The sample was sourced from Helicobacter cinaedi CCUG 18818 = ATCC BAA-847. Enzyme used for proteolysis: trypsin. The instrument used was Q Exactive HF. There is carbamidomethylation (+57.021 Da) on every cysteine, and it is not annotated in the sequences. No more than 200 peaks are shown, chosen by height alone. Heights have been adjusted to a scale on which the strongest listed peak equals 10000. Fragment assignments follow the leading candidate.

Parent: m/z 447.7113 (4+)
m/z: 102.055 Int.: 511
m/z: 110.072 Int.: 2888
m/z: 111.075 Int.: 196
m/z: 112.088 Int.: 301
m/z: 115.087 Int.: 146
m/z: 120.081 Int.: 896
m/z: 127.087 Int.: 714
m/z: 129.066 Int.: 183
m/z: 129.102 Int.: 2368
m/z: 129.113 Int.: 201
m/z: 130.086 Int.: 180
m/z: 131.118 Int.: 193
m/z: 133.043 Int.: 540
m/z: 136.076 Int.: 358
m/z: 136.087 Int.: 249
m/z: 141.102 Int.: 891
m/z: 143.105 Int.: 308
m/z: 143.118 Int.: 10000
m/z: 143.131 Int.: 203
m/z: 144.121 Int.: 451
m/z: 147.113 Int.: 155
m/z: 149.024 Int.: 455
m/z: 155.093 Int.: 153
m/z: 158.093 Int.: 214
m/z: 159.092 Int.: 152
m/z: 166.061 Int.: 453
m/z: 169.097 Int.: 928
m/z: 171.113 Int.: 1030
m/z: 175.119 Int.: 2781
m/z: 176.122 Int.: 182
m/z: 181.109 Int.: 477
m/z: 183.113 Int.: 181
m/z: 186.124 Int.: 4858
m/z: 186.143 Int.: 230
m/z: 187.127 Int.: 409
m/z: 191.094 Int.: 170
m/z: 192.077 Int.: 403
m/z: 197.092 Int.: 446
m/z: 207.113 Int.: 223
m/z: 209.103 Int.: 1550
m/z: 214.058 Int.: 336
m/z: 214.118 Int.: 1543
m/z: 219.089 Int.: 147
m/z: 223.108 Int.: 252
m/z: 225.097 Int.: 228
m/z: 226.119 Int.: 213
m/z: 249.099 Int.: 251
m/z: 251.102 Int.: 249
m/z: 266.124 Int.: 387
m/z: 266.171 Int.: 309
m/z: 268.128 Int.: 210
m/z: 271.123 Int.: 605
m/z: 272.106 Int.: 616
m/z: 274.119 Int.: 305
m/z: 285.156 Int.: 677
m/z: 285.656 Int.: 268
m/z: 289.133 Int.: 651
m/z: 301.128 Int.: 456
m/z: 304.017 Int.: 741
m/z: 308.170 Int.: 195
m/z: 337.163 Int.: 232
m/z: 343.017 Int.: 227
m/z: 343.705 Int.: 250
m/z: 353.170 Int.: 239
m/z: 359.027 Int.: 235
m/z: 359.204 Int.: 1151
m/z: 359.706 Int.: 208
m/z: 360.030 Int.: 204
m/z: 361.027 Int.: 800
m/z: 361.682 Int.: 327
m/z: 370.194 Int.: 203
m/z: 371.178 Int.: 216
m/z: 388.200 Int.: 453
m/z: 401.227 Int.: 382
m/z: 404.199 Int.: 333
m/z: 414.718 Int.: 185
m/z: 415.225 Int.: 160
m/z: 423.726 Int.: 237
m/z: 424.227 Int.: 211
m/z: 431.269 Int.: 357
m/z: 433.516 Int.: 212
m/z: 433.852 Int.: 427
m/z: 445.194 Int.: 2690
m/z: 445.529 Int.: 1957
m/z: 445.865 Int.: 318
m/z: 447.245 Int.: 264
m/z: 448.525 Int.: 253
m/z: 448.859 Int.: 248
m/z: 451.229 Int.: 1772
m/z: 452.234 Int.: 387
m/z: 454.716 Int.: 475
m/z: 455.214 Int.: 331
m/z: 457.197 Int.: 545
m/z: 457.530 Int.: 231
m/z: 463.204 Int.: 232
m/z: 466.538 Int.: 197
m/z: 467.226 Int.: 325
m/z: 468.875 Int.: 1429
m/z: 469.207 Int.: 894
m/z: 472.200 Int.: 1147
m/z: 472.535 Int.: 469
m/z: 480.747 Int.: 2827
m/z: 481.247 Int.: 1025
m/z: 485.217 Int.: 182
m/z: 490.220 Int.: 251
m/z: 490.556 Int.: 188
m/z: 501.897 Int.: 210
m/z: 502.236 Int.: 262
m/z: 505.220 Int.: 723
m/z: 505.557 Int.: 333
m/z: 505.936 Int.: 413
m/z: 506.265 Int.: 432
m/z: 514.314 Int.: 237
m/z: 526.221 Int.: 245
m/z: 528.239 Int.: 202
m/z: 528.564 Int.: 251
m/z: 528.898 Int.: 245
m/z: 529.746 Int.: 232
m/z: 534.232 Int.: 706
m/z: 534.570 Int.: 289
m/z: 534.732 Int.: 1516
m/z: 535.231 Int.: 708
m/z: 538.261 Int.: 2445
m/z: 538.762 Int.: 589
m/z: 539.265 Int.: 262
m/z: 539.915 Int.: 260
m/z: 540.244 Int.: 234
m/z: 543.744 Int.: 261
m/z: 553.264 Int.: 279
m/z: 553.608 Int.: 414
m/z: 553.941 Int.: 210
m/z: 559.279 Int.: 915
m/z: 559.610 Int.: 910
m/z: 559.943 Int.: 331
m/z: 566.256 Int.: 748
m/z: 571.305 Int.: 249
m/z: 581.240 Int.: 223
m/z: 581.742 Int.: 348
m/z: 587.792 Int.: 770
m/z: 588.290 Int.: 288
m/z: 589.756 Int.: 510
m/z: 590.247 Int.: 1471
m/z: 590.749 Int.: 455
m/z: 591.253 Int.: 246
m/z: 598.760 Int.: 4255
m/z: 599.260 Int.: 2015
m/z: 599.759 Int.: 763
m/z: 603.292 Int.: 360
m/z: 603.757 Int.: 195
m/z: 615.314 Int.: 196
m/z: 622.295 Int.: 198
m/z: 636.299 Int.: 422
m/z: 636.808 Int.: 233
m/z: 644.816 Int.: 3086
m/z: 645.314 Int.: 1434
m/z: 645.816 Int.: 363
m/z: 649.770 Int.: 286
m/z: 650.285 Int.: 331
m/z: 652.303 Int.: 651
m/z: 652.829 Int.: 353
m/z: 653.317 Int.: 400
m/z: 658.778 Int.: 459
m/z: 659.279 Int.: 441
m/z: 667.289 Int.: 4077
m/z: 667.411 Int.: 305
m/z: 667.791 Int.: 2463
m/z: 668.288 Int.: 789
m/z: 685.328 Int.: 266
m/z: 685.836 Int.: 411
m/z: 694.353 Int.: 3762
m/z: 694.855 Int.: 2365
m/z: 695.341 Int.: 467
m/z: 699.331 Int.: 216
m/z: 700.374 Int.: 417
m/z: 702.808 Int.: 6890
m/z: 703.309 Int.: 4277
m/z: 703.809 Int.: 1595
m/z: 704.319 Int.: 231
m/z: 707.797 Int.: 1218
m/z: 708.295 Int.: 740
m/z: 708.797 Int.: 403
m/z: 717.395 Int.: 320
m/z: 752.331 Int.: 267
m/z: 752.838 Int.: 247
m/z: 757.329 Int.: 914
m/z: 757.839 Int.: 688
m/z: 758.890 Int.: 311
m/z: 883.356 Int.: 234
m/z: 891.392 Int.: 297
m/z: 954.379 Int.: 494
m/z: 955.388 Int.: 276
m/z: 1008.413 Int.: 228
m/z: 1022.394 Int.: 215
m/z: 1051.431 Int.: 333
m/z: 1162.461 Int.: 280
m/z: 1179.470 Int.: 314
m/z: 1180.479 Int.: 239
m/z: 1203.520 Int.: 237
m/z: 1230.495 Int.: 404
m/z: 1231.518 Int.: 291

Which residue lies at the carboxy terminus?
Arginine (R)

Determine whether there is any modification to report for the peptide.
Nope.

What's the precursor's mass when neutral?
(m/z − 1.00728) × 4 = 1786.816 Da.

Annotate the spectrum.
[(175.119, "y1 +R"), (451.229, "y3 +FE"), (226.119, "y3^2"), (566.256, "y4 +D"), (361.682, "y5^2 +R"), (454.716, "y7^2 +GE"), (534.732, "y8^2 +C"), (598.760, "y9^2 +Q"), (667.289, "y10^2 +H"), (445.194, "y10^3"), (702.808, "y11^2 +A"), (468.875, "y11^3"), (501.897, "y12^3 +V"), (539.915, "y13^3 +N"), (171.113, "b2 +GI"), (285.156, "b3 +N"), (158.093, "y1-17"), (353.170, "y5-17^2"), (891.392, "y7-17"), (1051.431, "y8-17"), (526.221, "y8-17^2"), (589.756, "y9-18^2"), (590.247, "y9-17^2"), (658.778, "y10-17^2"), (268.128, "b3-17"), (143.118, "a2"), (181.109, "AH-28 internal"), (186.124, "NV-28 internal"), (209.103, "AH internal"), (214.118, "NV internal"), (266.124, "HQ internal"), (308.170, "VAH internal"), (337.163, "AHQ internal"), (102.055, "E immonium"), (110.072, "H immonium"), (112.088, "R-17 immonium"), (120.081, "F immonium"), (129.113, "R immonium"), (133.043, "C(cam) immonium"), (111.075, "H immonium iso1"), (144.121, "a2 iso1"), (176.122, "y1 iso1"), (187.127, "NV-28 internal iso1"), (445.529, "y10^3 iso1"), (445.865, "y10^3 iso2"), (452.234, "y3 iso1"), (455.214, "y7^2 iso1"), (469.207, "y11^3 iso1"), (502.236, "y12^3 iso1"), (535.231, "y8^2 iso1"), (590.749, "y9-17^2 iso1"), (591.253, "y9-17^2 iso2"), (599.260, "y9^2 iso1"), (599.759, "y9^2 iso2"), (659.279, "y10-17^2 iso1"), (667.791, "y10^2 iso1"), (668.288, "y10^2 iso2"), (703.309, "y11^2 iso1"), (703.809, "y11^2 iso2")]

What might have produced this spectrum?
GINVAHQCGERDFER
Chance of being right: 99%
Close rivals: -